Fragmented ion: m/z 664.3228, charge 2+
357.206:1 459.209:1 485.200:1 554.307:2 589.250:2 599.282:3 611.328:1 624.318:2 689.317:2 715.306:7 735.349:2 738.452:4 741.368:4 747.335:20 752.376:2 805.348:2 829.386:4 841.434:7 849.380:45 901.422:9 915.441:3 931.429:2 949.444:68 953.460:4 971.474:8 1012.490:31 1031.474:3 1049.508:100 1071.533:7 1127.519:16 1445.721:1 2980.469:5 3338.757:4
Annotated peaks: y5 624.318; y6 +Q 752.376; y7 +Y 915.441; y8 +P 1012.490; y9 +D 1127.519; y6-NH3 735.349
Candidate: SLDPYQAMQFK - firm, 99%
Modified residues: none | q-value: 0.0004 | Stretches of unproven order: S1-L2, A7-K11

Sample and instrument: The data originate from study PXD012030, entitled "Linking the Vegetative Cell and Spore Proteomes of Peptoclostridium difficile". The sample was obtained from Clostridioides difficile 630. Bead-beating lysis, reduction/alkylation, Lys-C/trypsin digestion, C18 desalting, ZIC-HILIC fractionation into 10 fractions; nanoLC C18 (120 min gradient) on Apex Ultra 7 T FT-ICR, data-dependent MS/MS; 15N metabolic labelling of vegetative cells. The sample: strain: 630; method: 15N metabolic labelling; ZIC-HILIC fractionation; nanoLC FT-ICR MS/MS. Proteolysis was carried out with trypsin.